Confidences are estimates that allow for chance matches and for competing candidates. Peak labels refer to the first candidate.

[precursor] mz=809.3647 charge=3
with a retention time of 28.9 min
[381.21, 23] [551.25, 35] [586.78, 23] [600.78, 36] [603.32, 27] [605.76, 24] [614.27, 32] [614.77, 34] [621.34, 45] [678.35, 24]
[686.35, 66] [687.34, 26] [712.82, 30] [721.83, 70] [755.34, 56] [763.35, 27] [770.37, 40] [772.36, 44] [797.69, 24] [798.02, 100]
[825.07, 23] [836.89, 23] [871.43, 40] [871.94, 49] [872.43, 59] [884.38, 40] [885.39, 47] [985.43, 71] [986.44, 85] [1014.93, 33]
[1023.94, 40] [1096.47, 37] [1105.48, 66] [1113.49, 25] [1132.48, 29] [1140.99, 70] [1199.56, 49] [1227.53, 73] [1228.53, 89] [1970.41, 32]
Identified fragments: y3 +YAK = 381.21 | y6 +QDM = 755.34 | y7 +E = 884.38 | y8 +T = 985.43 | y9 +Q = 1113.49 | y10 +N = 1227.53 | y10 2+ = 614.27 | b7 = 770.37 | b11 = 1199.56 | y9-NH3 = 1096.47 | b13-NH3 2+ = 712.82 | b14-NH3 2+ = 763.35 | b18-NH3 2+ = 1014.93 | y10 2+ isotope = 614.77 | y8 isotope = 986.44 | y10 isotope = 1228.53
Leading candidate: MGHMTVLTNDVNQTEQDMYAK
Estimated probability: 90%
Could also be: none in contention
Modifications: none
Chemical formula: C100H160N28O36S3
Theoretical neutral mass: 2425.0712 Da
Mass error: +0.4 ppm
Explained intensity: 42%
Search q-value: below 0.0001
Protein match: N5-carboxyaminoimidazole ribonucleotide synthase (purK, Q99V32)
Position in protein: 349-369
Species: Staphylococcus aureus
Observed mass: 2425.072 Da

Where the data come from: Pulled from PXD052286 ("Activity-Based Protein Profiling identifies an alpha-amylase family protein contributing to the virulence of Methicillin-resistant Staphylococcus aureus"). Origin (species): Staphylococcus aureus. Sample conditions: strain: USA300 JE2; material: cells; medium: tryptic soy agar with 100 mM MgCl2; time: 24 h growth; extract: streptavidin enrichment of probe-labelled proteins. The protein sample was treated with trypsin for digestion. Tandem mass spectra were obtained on LTQ Orbitrap by means of CID fragmentation.